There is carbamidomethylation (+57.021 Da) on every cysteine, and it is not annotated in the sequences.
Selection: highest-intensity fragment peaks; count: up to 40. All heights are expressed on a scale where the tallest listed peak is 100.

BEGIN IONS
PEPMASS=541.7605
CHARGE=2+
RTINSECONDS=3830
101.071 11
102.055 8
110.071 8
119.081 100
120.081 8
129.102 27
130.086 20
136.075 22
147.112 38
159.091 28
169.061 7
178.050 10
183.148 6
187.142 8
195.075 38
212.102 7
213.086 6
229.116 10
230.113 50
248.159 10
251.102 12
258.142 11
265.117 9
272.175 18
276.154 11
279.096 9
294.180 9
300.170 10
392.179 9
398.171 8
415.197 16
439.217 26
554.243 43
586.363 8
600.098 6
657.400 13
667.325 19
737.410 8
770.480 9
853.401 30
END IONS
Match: TQWIDYEK (confidence 0.99)
Precursor error: -1.5 ppm; Matched intensity: 62%; Observed mass: 1081.506 Da; Order not fixed by the main ion series: T1-Q2
Interpreted peaks: 101.071 (immonium Q), 102.055 (immonium E), 129.102 (y1-H2O), 130.086 (y1-NH3), 136.075 (immonium Y), 147.112 (y1), 159.091 (immonium W), 212.102 (b2-H2O), 213.086 (b2-NH3), 229.116 (internal ID), 230.113 (b2), 251.102 (internal DY-CO), 258.142 (y2-H2O), 272.175 (internal WI-CO), 276.154 (y2), 279.096 (internal DY), 300.170 (internal WI), 392.179 (internal IDY), 415.197 (internal WID), 439.217 (y3), 554.243 (y4), 667.325 (y5), 853.401 (y6)

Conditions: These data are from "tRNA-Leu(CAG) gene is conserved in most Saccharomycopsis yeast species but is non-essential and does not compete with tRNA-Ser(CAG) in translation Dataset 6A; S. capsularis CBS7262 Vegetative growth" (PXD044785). Organism of origin: Saccharomycopsis capsularis. The study asks whether the conserved tRNA-Leu(CAG) gene in Saccharomycopsis yeasts causes CUG codons to be translated as leucine, particularly during sporulation. This dataset profiles the proteome of vegetatively grown S. capsularis CBS7262. One sample was analysed as a fractionated digest and as a whole cell lysate, to check CUG codon translation by mass spectrometry. Conditions of this sample: strain: CBS7262; material: cells; time: vegetative growth, 3 days; medium: YPD agar. The digestion used trypsin. The peptide ions were fragmented by HCD; the mass spectrometer was Q Exactive.